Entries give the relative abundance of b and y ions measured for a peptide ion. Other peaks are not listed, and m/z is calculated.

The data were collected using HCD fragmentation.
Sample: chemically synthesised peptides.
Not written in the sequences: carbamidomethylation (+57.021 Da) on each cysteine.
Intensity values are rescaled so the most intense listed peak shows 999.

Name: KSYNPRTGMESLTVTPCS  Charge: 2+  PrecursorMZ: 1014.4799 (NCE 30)
<peaks>
216.1343/10 b2
266.0805/181 y2
363.1333/999 y3
379.1976/11 b3
464.1810/261 y4
493.2405/15 b4
582.7770/16 b10++
626.2930/30 b11++
682.8350/70 b12++
733.3588/159 b13++
746.3944/14 b6
782.8931/132 b14++
833.4169/218 b15++
847.4421/16 b7
881.9432/17 b16++
961.9586/58 b17++
1035.5040/14 b9
1164.5466/32 b10
1364.6627/28 b12
1465.7104/19 b13
1564.7788/31 b14
1665.8265/17 b15
</peaks>

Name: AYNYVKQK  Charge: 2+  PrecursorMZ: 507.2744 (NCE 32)
<peaks>
147.1128/214 y1
235.1077/415 b2
275.1714/188 y2
333.2027/75 y5++
349.1506/254 b3
390.2242/249 y6++
403.2664/355 y3
471.7558/360 y7++
502.3347/380 y4
512.2140/78 b4
665.3981/442 y5
779.4410/999 y6
867.4359/53 b7
</peaks>

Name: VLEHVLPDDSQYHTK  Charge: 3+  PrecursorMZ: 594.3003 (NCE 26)
<peaks>
213.1598/202 b2
248.1605/281 y2
346.2105/86 b6++
382.1903/291 y6++
385.2194/62 y3
439.7038/288 y7++
479.2613/219 b4
509.7638/65 b9++
545.7437/999 y9++
548.2827/305 y4
578.3297/488 b5
602.2856/173 y10++
617.3091/58 b11++
651.8199/74 y11++
676.3413/145 y5
691.4138/885 b6
720.3493/359 y12++
763.3734/219 y6
767.3702/88 b13++
784.8706/297 y13++
817.8941/90 b14++
841.4127/168 y14++
878.4003/183 y7
903.4935/107 b8
993.4272/155 y8
1018.5204/146 b9
1090.4800/344 y9
1203.5641/61 y10
</peaks>

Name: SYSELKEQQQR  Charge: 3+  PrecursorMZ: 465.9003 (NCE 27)
<peaks>
175.1190/14 y1
251.1026/88 b2
303.1775/13 y2
338.1347/10 b3
344.6723/1 y5++
408.7198/71 y6++
431.2361/28 y3
465.2618/216 y7++
529.7831/52 y8++
559.2947/47 y4
573.2991/999 y9++
654.8307/41 y10++
688.3373/112 y5
816.4323/45 y6
929.5163/17 y7
1058.5588/1 y8
</peaks>

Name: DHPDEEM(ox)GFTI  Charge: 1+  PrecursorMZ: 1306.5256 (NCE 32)
<peaks>
233.1496/41 y2
253.0931/999 b2
350.1459/154 b3
465.1729/437 b4
584.2748/70 y5
594.2155/530 b5
723.2580/703 b6
870.2934/203 b7
927.3149/199 b8
1054.4397/539 y9
1074.3833/263 b9
1175.4310/106 b10
1191.4987/47 y10
</peaks>

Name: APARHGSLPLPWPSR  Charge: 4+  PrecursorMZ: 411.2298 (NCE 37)
<peaks>
169.0972/36 b2
175.1190/306 y1
180.1055/56 y3++
240.1343/12 b3
262.1510/110 y2
295.6615/71 b6++
321.6715/24 y5++
339.1775/342 b7++
359.2037/999 y3
395.7196/460 b8++
444.2459/301 b9++
500.7880/55 b10++
533.2943/15 b5
545.2831/174 y4
590.3157/23 b6
642.3358/236 y5
677.3478/156 b7
790.4318/387 b8
1000.5687/19 b10
</peaks>

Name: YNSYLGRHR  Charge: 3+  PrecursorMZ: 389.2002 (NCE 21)
<peaks>
175.1190/52 y1
263.1539/30 y4++
278.1135/91 b2
312.1779/5 y2
319.6959/61 y5++
365.1456/7 b3
401.2275/87 y6++
444.7436/967 y7++
501.7650/999 y8++
</peaks>

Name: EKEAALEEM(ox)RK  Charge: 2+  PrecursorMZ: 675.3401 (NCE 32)
<peaks>
258.1448/283 b2
387.1874/413 b3
546.7713/477 y9++
579.2919/382 y4
602.2874/260 b10++
610.8188/643 y10++
708.3345/459 y5
821.4186/725 y6
892.4557/718 y7
963.4928/999 y8
1092.5354/539 y9
</peaks>

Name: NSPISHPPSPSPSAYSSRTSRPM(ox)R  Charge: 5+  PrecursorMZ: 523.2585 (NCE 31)
<peaks>
175.1190/84 y1
202.0822/284 b2
299.1350/31 b3
419.2071/36 y3
443.2227/45 y11+++
499.2511/87 b5
504.5843/268 y13+++
533.5950/73 y14+++
547.2802/45 y9++
551.2698/153 b11++
565.9459/256 y15+++
594.9565/132 y16+++
599.7962/105 b12++
617.2991/61 b18+++
627.3075/279 y17+++
636.3100/78 b6
659.6584/999 y18+++
678.8307/162 b14++
705.3447/90 y19+++
734.3554/96 y20+++
756.3728/131 y13++
848.4152/95 y15++
</peaks>

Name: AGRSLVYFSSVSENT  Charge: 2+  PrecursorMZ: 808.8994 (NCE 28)
<peaks>
120.0655/84 y1
129.0659/7 b2
234.1084/752 y2
285.1670/71 b3
363.1510/114 y3
372.1990/41 b4
374.2110/31 b7++
447.7452/173 b8++
450.1831/284 y4
485.2831/196 b5
491.2613/89 b9++
534.7773/75 b10++
549.2515/81 y5
584.3515/999 b6
627.8275/139 b12++
636.2835/49 y6
692.3488/33 b13++
723.3156/69 y7
747.4148/610 b7
749.3702/58 b14++
870.3840/47 y8
894.4832/523 b8
981.5153/285 b9
1033.4473/54 y9
1068.5472/309 b10
1167.6157/779 b11
1254.6477/249 b12
1383.6903/447 b13
1497.7333/11 b14
</peaks>

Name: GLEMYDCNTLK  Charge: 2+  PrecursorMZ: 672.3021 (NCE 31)
<peaks>
147.1128/135 y1
171.1128/739 b2
260.1969/67 y2
300.1554/493 b3
361.2445/87 y3
431.1959/34 b4
457.2078/77 y7++
475.2875/96 y4
522.7281/26 y8++
635.3181/350 y5
750.3451/658 y6
913.4084/999 y7
1044.4489/636 y8
1173.4915/300 y9
</peaks>

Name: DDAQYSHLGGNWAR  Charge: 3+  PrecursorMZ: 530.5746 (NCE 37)
<peaks>
175.1190/168 y1
231.0612/565 b2
246.1561/67 y2
273.6428/2 y4++
302.0983/91 b3
430.1569/8 b4
432.2354/48 y3
455.7357/282 y8++
499.2518/88 y9++
546.2783/31 y4
580.7834/78 y10++
593.2202/3 b5
603.2997/112 y5
644.8127/9 y11++
660.3212/999 y6
680.3312/38 y12++
773.4053/574 y7
817.3111/4 b7
910.4642/133 y8
997.4962/129 y9
1160.5596/60 y10
</peaks>

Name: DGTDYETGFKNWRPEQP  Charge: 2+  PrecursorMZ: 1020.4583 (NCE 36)
<peaks>
116.0706/287 y1
244.1292/240 y2
274.1034/477 b3
389.1303/889 b4
470.2245/303 y4
626.3256/466 y5
812.4050/708 y6
926.4479/999 y7
1054.5428/592 y8
1258.6327/668 y10
1359.6804/699 y11
</peaks>